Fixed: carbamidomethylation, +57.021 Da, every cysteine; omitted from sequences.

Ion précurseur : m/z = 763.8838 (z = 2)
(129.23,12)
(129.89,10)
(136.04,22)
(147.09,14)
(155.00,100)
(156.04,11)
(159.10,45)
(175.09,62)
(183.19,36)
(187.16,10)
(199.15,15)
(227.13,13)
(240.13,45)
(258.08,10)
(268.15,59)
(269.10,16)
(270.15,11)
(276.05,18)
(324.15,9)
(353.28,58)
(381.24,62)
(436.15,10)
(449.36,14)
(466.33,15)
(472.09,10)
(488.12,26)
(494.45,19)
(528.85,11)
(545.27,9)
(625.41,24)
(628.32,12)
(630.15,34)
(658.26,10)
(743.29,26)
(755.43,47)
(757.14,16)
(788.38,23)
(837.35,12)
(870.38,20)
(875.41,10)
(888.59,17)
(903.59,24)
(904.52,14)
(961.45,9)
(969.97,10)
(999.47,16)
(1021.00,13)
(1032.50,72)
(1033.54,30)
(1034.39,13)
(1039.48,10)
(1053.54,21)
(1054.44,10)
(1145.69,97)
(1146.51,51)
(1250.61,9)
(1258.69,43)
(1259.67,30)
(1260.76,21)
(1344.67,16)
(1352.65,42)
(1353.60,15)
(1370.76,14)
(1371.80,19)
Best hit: [Delta:H(2)C(2)]-RGSFSEALSLYDR [60%]
Peaks accounted for:
ion	m/z
imm(Y)	136.04
a(1)	155.00
y(1)	175.09
b(1)	183.19
b(2)	240.13
b(7)(2+)	381.24
y(3)-NH3	436.15
b(7)-H2O	743.29
y(7)	837.35
b(9)	961.45
y(9)	1053.54
y(9) M+1	1054.44
y(12)	1344.67
b(12)	1352.65
b(12) M+1	1353.60

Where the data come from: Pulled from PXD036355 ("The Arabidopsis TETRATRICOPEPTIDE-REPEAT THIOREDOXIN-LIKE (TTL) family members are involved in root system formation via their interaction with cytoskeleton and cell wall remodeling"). The sample was obtained from Arabidopsis thaliana. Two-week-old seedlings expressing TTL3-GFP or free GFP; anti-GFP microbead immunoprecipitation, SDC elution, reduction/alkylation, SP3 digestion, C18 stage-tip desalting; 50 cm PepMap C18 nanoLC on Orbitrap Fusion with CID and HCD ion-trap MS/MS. For digestion, trypsin was used. Data acquired on Orbitrap Fusion. The fragment scans are low resolution (about ±0.5 m/z).